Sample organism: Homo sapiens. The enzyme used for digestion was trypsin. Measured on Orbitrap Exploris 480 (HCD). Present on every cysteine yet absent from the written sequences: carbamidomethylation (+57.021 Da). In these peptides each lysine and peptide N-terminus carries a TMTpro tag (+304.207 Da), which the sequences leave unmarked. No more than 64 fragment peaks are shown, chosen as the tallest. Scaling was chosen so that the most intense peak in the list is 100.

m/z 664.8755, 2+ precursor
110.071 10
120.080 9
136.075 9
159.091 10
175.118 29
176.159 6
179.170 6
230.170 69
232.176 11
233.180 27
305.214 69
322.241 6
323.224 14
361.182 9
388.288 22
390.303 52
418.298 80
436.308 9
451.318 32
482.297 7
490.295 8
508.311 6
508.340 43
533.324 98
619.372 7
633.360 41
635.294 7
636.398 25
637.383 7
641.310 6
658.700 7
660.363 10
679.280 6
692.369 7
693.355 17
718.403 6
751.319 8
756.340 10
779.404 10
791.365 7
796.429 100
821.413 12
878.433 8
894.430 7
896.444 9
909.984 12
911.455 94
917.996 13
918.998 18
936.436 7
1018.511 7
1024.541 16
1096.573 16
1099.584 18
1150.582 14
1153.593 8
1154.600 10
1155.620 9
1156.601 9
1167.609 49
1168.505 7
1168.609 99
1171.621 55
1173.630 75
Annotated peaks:
mz,ion
451.318,y1
508.340,y2
636.398,y4
796.429,y5
911.455,y6
418.298,b1
533.324,b2
693.355,b3
821.413,b5
878.433,b6
619.372,y4-NH3
779.404,y5-NH3
894.430,y6-NH3
390.303,a1
305.214,whole tag
Likeliest peptide: LDCGAGK
P(correct): 0.95
Next best: none found
PTMs: only the fixed ones | Elemental formula: C44[13C]14H99N11[15N]4O17S | Theoretical neutral mass: 1327.7415 Da | Mass error: -3.8 ppm | Share of listed intensity explained: 44% | Bond coverage: 5 of 6 | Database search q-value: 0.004 | Protein match: Secernin-1 (SCRN1, Q12765) | Precursor neutral mass: 1327.736 Da | Residues whose order the peaks leave open: G4-A5